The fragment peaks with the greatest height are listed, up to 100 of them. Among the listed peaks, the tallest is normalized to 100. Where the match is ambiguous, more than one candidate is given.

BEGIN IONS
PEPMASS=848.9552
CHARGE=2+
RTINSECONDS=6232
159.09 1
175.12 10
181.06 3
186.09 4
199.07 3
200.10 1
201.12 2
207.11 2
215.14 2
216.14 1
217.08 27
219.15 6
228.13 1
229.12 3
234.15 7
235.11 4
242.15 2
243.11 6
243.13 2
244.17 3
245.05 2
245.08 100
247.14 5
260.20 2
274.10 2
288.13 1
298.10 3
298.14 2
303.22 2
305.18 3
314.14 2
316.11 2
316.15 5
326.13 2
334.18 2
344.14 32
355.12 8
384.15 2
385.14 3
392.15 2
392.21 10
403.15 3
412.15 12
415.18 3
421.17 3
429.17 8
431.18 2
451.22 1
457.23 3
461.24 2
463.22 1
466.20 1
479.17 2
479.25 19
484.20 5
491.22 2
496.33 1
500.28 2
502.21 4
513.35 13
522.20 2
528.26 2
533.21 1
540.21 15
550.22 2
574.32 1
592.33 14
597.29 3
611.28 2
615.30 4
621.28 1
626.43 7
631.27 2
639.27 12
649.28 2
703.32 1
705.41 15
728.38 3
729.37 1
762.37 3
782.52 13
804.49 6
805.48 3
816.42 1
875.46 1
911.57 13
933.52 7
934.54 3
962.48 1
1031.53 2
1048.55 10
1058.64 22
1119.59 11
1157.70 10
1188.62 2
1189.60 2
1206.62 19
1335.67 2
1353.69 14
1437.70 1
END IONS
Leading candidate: (pyro)-QDAGGQVFEGVLPIKR
Certainty: firm
Bond coverage: 11 of 15
Protein match: Uncharacterized YceI-like periplasmic protein (Rmet_2954, Q1LJ49)
Residues: 143-158
Precursor neutral mass: 1695.896 Da
Order not shown by the fragments: Q1-A3, G10-V11, P13-I14
Explained peaks: 175.12: y1 | 186.09: AGG internal | 199.07: a2 | 243.11: GGQ internal | 298.10: b3 | 303.22: y2 | 355.12: b4 | 384.15: a5 | 412.15: b5 | 496.33: y4-17 | 513.35: y4 | 540.21: b6 | 611.28: a7 | 626.43: y5 | 639.27: b7 | 782.52: y7 | 911.57: y8 | 1058.64: y9 | 1157.70: y10

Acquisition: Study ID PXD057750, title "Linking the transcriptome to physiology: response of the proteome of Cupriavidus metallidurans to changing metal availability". Biological source: Cupriavidus metallidurans CH34. Sample details: medium: Tris-buffered mineral salt medium with sodium gluconate. Digest: trypsin. Instrument = Orbitrap Exploris 480; fragmentation = HCD.